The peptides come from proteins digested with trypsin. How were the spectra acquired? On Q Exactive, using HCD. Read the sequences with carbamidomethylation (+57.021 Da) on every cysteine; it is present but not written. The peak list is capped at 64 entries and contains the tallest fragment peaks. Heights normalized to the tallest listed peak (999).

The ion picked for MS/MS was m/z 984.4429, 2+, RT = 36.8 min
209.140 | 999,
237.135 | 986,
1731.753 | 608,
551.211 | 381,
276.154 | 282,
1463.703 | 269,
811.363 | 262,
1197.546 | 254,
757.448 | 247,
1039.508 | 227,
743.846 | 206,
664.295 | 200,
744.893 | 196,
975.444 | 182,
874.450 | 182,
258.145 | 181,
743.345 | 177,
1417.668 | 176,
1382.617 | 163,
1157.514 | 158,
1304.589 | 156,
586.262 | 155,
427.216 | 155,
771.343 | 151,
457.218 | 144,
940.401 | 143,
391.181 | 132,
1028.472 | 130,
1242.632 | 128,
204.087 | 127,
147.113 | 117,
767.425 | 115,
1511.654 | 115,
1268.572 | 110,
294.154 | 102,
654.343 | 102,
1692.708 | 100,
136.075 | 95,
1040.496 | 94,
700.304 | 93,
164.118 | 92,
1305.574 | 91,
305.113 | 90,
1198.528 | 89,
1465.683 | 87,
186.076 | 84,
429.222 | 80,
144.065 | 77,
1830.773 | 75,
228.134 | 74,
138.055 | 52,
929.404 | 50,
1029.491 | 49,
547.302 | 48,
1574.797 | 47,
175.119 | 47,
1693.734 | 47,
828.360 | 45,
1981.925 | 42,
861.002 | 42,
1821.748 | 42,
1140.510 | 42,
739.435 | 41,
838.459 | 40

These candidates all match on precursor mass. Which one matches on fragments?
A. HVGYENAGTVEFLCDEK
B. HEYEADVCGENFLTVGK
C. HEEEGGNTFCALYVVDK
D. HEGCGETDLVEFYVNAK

Select A (HVGYENAGTVEFLCDEK).

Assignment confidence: high, 99%
Peak identities: y(1) 147.113 | y(2) 276.154 | y(3) 391.181 | y(4) 551.211 | y(5) 664.295 | y(6) 811.363 | y(7) 940.401 | y(9) 1140.510 | y(10) 1197.546 | y(11) 1268.572 | y(12) 1382.617 | y(13) 1511.654 | y(15) 1731.753 | b(2) 237.135 | b(3) 294.154 | b(4) 457.218 | b(5) 586.262 | b(6) 700.304 | b(7) 771.343 | b(8) 828.360 | b(9) 929.404 | b(10) 1028.472 | b(11) 1157.514 | b(12) 1304.589 | b(13) 1417.668 | b(15) 1692.708 | b(16) 1821.748 | y(2)-H2O 258.145 | a(2) 209.140 | a(4) 429.222 | a(7) 743.345 | prec-H2O^2 975.444 | immonium Y 136.075